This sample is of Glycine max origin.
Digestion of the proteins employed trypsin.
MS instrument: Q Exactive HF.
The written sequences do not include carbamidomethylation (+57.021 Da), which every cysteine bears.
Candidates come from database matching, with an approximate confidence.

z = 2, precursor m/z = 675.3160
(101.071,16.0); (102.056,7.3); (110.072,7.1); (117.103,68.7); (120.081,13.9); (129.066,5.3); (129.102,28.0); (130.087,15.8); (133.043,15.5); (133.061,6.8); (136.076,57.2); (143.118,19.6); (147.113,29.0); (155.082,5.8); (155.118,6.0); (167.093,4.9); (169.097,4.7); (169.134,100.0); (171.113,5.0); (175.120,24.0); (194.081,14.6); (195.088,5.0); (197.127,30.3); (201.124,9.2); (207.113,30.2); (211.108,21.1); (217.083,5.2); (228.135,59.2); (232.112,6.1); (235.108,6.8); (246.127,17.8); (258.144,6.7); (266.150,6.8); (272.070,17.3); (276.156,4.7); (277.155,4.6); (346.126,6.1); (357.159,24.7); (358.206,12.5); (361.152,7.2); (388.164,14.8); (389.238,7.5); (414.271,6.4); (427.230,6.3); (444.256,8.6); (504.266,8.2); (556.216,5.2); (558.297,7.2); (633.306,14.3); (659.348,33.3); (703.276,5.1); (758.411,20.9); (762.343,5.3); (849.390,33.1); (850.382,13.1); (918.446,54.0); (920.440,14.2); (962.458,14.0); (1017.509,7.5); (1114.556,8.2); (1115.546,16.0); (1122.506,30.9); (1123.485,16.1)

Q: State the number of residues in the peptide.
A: Length: 11 residues.

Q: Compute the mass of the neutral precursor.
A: 1348.617 Da. Working: subtract the proton mass 1.00728 from the m/z, then multiply by 2.

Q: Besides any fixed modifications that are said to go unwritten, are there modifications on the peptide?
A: No, none.

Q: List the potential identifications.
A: VQCLSEEDLEK (very high)

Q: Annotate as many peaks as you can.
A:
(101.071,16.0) immonium Q; (102.056,7.3) immonium E; (110.072,7.1) ?; (117.103,68.7) ?; (120.081,13.9) ?; (129.066,5.3) ?; (129.102,28.0) y1-H2O; (130.087,15.8) y1-NH3; (133.043,15.5) immonium C(cam); (133.061,6.8) ?; (136.076,57.2) ?; (143.118,19.6) ?; (147.113,29.0) y1; (155.082,5.8) ?; (155.118,6.0) ?; (167.093,4.9) ?; (169.097,4.7) ?; (169.134,100.0) ?; (171.113,5.0) ?; (175.120,24.0) ?; (194.081,14.6) ?; (195.088,5.0) ?; (197.127,30.3) ?; (201.124,9.2) ?; (207.113,30.2) ?; (211.108,21.1) b2-NH3; (217.083,5.2) ?; (228.135,59.2) b2; (232.112,6.1) ?; (235.108,6.8) ?; (246.127,17.8) ?; (258.144,6.7) y2-H2O; (266.150,6.8) ?; (272.070,17.3) ?; (276.156,4.7) y2; (277.155,4.6) ?; (346.126,6.1) internal-SEE; (357.159,24.7) ?; (358.206,12.5) ?; (361.152,7.2) internal-CLS; (388.164,14.8) b3; (389.238,7.5) y3; (414.271,6.4) ?; (427.230,6.3) ?; (444.256,8.6) ?; (504.266,8.2) y4; (556.216,5.2) ?; (558.297,7.2) ?; (633.306,14.3) y5; (659.348,33.3) ?; (703.276,5.1) ?; (758.411,20.9) ?; (762.343,5.3) y6; (849.390,33.1) y7; (850.382,13.1) ?; (918.446,54.0) ?; (920.440,14.2) ?; (962.458,14.0) y8; (1017.509,7.5) ?; (1114.556,8.2) ?; (1115.546,16.0) ?; (1122.506,30.9) y9; (1123.485,16.1) ?
Probably co-isolated: YAPVCVTNPTAR [z=2] - 175.120 [y1]; 235.108 [b2]; 444.256 [y4]; 558.297 [y5]; 659.348 [y6]; 758.411 [y7]; 918.446 [y8]; 1017.509 [y9]